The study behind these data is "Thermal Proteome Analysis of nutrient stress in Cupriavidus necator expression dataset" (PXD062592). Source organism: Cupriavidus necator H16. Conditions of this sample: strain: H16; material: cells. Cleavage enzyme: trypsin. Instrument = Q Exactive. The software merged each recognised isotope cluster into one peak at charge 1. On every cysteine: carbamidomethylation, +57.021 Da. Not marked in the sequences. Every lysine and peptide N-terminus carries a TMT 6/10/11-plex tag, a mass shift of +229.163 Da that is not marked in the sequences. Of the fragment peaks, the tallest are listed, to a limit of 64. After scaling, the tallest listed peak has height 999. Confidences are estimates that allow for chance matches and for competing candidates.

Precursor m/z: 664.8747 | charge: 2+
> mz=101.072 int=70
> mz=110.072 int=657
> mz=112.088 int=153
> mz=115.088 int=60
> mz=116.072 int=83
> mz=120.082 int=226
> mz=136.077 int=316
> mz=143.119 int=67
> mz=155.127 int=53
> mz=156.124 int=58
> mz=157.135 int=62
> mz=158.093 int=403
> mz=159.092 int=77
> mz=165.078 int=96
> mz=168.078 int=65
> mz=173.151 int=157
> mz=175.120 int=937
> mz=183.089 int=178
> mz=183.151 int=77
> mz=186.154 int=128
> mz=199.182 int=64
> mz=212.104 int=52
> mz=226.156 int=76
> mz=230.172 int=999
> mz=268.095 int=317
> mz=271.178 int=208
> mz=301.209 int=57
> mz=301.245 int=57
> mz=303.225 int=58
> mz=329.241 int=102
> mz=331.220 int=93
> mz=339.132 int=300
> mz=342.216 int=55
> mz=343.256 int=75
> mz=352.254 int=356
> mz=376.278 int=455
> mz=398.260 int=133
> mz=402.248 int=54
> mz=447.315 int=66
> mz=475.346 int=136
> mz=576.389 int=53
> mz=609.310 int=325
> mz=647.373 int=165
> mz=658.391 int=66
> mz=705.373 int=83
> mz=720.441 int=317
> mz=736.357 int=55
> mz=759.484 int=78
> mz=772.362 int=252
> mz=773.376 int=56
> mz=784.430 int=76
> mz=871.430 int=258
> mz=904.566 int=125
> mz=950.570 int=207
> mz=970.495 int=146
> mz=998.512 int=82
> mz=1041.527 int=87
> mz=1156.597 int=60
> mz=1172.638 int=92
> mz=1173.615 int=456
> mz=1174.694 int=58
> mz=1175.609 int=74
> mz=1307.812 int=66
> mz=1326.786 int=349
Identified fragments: y1 +R (175.120); y6 (720.441); y8 +YD (998.512); b1 +T (331.220); b3 +YD (609.310); b4 +Y (772.362); b5 +V (871.430); b6 +V (970.495); b7 +A (1041.527); y1-NH3 (158.093); y2-NH3 (271.178); y3-NH3 (342.216); a1 (303.225); immonium Y (136.077)
Assignment: TYDYVVALR (0.99)
Monoisotopic mass: 1327.7339 Da | Precursor error: +0.7 ppm | Bond coverage: 7 of 8 | Species: Cupriavidus necator | Neutral mass: 1327.735 Da